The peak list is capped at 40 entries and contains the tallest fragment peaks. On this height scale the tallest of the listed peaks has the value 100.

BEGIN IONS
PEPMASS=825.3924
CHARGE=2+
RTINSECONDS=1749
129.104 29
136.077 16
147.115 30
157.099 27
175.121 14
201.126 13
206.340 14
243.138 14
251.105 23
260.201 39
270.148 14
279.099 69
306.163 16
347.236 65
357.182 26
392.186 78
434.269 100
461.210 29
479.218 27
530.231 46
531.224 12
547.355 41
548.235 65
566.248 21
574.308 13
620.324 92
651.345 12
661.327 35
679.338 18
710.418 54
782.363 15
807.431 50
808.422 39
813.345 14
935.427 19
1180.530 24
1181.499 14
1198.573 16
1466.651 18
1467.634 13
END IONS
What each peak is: 136.077 [imm(Y)], 175.121 [y1], 243.138 [b2], 357.182 [b3], 620.324 [y5], 935.427 [y8], 1180.530 [y10]
Peptide candidates:
  IENLNMEADPGQYR 0.75
Measured neutral mass: 1648.770 Da

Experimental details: Origin (species): Homo sapiens. Sample details: strain: HK-2; material: cells. Digest: trypsin. Precursors were fragmented using HCD; instrument: Q Exactive.